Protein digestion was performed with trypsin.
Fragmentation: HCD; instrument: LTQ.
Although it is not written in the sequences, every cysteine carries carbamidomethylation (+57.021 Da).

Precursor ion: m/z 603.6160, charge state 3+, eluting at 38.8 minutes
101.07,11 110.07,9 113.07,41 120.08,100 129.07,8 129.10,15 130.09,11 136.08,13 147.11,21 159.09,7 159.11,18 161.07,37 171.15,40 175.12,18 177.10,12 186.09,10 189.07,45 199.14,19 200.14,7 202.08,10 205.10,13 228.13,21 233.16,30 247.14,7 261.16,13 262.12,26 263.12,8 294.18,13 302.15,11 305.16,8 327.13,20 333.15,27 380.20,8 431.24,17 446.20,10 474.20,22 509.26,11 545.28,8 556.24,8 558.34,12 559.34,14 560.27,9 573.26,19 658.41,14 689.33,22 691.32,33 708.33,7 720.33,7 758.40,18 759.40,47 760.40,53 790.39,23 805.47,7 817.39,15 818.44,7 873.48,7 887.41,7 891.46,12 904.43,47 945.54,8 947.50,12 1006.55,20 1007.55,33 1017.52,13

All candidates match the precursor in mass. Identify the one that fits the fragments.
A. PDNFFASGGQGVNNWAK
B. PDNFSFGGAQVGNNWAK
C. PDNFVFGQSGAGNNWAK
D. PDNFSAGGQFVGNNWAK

It's C: PDNFVFGQSGAGNNWAK. Per candidate, the matched b and y ions number 3 for A, 4 for B, 8 for C and 4 for D.

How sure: 99%
Peak assignments:
101.07	Imm-Q
120.08	Imm-F
129.10	y1-18
130.09	y1-17
147.11	y1
159.09	Imm-W
186.09	int. GAG
327.13	b3
333.15	int. FGQ
446.20	a4
474.20	b4
556.24	b5-17
573.26	b5
689.33	y6
720.33	b6
817.39	y8
887.41	b8-18
904.43	y9